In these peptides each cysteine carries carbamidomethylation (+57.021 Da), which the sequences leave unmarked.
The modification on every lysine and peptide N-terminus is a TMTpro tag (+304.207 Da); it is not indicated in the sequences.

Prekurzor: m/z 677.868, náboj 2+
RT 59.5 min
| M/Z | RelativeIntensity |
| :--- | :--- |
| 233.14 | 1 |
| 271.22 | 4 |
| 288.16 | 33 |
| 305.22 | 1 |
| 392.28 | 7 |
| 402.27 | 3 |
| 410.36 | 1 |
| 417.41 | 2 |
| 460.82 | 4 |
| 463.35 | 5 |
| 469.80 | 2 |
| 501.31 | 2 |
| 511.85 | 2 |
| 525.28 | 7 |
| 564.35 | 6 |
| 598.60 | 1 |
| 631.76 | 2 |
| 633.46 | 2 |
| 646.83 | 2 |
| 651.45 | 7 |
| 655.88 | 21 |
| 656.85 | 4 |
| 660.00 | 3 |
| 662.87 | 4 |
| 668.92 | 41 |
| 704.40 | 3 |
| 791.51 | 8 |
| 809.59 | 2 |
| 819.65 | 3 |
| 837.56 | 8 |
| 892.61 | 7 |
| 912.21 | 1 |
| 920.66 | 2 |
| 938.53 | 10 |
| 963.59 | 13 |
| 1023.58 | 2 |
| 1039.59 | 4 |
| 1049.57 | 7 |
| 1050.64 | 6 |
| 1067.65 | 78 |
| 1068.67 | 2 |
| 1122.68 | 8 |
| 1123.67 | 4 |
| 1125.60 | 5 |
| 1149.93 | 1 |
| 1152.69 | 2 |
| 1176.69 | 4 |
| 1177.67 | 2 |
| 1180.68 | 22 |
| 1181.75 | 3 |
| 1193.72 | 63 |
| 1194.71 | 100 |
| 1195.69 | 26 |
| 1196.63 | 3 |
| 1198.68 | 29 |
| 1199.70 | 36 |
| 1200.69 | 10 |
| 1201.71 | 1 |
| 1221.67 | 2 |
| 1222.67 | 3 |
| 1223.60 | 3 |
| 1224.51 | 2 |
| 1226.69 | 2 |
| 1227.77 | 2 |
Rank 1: SATSWTELR 0.99
Theoretical neutral mass: 1353.7213 Da
Backbone bonds with an ion: 8 of 8
Annotated peaks: y2-NH3 at 271.22, y2 at 288.16, b1 at 392.28, b2 at 463.35, b3 at 564.35, b4-H2O at 633.46, b4 at 651.45, precursor-H2O++ at 668.92, y5 at 704.40, y6 at 791.51, b5 at 837.56, y7 at 892.61, b6-H2O at 920.66, b6 at 938.53, y8 at 963.59, a7 at 1039.59, b7-H2O at 1049.57, b7-H2O isotope at 1050.64, b7 at 1067.65, b7 isotope at 1068.67, b8 at 1180.68, b8 isotope at 1181.75

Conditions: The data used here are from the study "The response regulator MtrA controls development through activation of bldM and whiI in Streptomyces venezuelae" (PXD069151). The sample analysed here came from Streptomyces venezuelae. Sample details: strain: NRRL B-65442; material: mycelium from agar colonies; time: 5 days; mixed channels: wild type and mtrA deletion, each on MYM agar and R2YE agar; genome: NZ_CP018074.1. The proteins were cleaved with trypsin. The measurements used Orbitrap Eclipse as the mass spectrometer and CID for fragmentation. Low-resolution MS/MS; allow 0.5 m/z on fragment masses.